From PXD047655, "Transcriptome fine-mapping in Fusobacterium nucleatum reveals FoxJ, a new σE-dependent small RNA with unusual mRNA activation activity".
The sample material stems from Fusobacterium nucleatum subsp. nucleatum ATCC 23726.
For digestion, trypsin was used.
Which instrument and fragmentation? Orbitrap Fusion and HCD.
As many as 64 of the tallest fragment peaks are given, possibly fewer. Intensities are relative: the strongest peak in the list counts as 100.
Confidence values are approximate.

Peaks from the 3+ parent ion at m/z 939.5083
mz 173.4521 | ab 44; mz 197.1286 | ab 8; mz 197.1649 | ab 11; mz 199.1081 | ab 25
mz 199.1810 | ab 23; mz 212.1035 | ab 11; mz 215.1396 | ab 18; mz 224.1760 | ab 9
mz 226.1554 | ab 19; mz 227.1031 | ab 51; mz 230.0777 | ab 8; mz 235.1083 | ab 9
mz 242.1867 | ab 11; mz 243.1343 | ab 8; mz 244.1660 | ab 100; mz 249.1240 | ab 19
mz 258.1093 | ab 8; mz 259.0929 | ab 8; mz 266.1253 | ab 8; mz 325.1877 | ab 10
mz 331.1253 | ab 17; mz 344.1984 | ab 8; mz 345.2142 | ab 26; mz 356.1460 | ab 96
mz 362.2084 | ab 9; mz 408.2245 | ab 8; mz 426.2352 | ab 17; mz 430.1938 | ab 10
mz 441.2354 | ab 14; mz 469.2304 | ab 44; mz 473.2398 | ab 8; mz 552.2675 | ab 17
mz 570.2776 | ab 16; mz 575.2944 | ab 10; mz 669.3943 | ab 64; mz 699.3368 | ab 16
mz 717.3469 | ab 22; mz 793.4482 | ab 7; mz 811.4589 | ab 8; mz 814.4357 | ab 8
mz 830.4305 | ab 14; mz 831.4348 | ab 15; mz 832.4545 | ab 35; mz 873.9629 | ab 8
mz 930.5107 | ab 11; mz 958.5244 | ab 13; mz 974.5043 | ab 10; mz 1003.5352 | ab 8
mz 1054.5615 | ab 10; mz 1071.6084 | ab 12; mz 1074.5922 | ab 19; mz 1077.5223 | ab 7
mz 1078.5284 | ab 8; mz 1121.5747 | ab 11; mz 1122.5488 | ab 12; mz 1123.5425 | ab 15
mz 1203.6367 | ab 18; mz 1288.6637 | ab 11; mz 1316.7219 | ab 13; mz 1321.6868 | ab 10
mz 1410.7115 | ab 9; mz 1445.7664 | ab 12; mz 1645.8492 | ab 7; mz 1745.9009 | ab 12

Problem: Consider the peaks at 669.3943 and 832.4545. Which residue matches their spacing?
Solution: The difference is 163.0602, which corresponds to tyrosine (Y), residue mass 163.0633.

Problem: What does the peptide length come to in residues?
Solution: Number of residues: 24.

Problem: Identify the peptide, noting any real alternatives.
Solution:
  KLPEEITFITAQELENKYPNLTPK (confident)

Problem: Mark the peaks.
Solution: y2 at 244.1660, y3 at 345.2142, y6 at 669.3943, y7 at 832.4545, y9 at 1074.5922, y10 at 1203.6367, y11 at 1316.7219, y12 at 1445.7664, y15 at 1745.9009, y17++ at 1003.5352, b2 at 242.1867, b7 at 811.4589, b8 at 958.5244, b9 at 1071.6084, y2-H2O at 226.1554, b2-H2O at 224.1760, b7-H2O at 793.4482, int PNL at 325.1877, int ITF-H2O at 344.1984, int PEE at 356.1460, int ITF at 362.2084, int PNLT at 426.2352, int TAQE at 430.1938, int LPEE at 469.2304, int PEEIT at 570.2776, int PEEITF at 717.3469